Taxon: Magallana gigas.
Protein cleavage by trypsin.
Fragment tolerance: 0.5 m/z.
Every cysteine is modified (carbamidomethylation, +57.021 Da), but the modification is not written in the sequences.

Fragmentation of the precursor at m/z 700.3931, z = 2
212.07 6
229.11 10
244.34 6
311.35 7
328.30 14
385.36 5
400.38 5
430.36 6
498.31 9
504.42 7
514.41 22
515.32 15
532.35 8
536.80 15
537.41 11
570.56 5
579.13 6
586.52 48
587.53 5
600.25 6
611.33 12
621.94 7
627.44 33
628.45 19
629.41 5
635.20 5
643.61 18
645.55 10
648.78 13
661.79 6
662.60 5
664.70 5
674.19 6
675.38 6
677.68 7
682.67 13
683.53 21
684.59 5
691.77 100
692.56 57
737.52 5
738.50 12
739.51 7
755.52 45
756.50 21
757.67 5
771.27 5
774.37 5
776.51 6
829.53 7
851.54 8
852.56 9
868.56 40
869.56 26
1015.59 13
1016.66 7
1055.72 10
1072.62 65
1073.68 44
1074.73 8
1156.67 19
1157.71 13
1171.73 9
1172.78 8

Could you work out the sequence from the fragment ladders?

With a charge of 2+, the precursor at m/z 700.3931 amounts to 1398.772 Da as a neutral molecule.

Starting from water plus a proton (19.018), the y series reads from the C-terminus:
y2 244.34: +225.32 = a gap, perhaps K/Q + P
y3 400.38: +156.04 = R
y4 514.41: +114.03 = N
y5 627.44: +113.03 = L/I
y6 755.52: +128.08 = K/Q
y7 868.56: +113.04 = L/I
y8 1015.59: +147.03 = F
y9 1072.62: +57.03 = G
y10 1171.73: +99.11 = V
The gap from the last y ion to the whole peptide (MH+) is 228.05, which corresponds to a gap, perhaps D + L/I, or E + V, or M + P, or N + N

b series from the N-terminal end, starting value H+ (1.007):
b2 229.11: +228.10 = a gap, perhaps D + L/I, or E + V, or M + P, or N + N
b3 328.30: +99.19 = V
b4 385.36: +57.06 = G
b5 532.35: +146.99 = F
b ion 1156.67: +624.32 = a gap that this step does not resolve
Step from the last b ion to MH+ less water: 225.10 = a gap, perhaps K/Q + P

These singly charged ions give only part of the sequence: <gap 228.10>VGFL(K/Q)LNR<gap 225.32>. L = Leu or Ile.

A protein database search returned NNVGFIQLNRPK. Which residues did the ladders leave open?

Gap 228.10 -> NN (228.086)
Gap 225.32 -> PK (225.148)
Peptide mass: 1398.773 Da (calculated).

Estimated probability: 99%
Matched peaks: 244.34 y2, 400.38 y3, 514.41 y4, 627.44 y5, 755.52 y6, 868.56 y7, 1015.59 y8, 1072.62 y9, 536.80 y9++, 1171.73 y10, 586.52 y10++, 643.61 y11++, 229.11 b2, 328.30 b3, 385.36 b4, 532.35 b5, 1156.67 b10, 737.52 y6-H2O, 738.50 y6-NH3, 851.54 y7-NH3, 1055.72 y9-NH3, 212.07 b2-NH3, 504.42 a5, 691.77 precursor-H2O++, 739.51 y6-NH3 M+1, 756.50 y6 M+1, 869.56 y7 M+1, 1016.66 y8 M+1, 1073.68 y9 M+1, 1157.71 b10 M+1, 1172.78 y10 M+1